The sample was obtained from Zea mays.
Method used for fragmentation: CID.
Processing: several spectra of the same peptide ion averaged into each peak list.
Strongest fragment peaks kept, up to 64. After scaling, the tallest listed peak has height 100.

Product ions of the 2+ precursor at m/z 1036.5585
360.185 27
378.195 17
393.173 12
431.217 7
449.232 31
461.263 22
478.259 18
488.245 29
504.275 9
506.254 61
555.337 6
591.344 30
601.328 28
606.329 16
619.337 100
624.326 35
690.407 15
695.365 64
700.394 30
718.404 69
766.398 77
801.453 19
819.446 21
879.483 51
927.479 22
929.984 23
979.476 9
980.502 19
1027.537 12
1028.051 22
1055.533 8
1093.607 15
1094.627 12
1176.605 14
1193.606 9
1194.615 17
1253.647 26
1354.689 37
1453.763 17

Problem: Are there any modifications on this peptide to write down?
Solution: Yes, it bears carbamidomethylation on C9.

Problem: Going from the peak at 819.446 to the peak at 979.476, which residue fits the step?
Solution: The interval measures 160.030 and matches cysteine (C) with carbamidomethylation, residue mass 160.031.

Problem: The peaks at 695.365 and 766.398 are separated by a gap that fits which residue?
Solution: A residue mass of 71.037, that of alanine (A), matches the observed gap of 71.033.

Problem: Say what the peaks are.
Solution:
461.26	y4
624.33	y5
695.37	y6
766.40	y7
879.48	y8
1093.61	y10
1253.65	y11
1354.69	y12
1453.76	y13
378.20	b3
449.23	b4
506.25	b5
619.34	b6
718.40	b7
819.45	b8
979.48	b9
1193.61	b11
360.19	b3-H2O
431.22	b4-H2O
488.25	b5-H2O
601.33	b6-H2O
700.39	b7-H2O
478.26	a5
591.34	a6
690.41	a7
1027.54	precursor-H2O 2+
393.17	int TYAG
1028.05	precursor-H2O 2+ isotope
1094.63	y10 isotope

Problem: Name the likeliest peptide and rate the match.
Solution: ITYAGIVTC(+57.02)TLLAAYNLSK
Reliability: very strong, 99%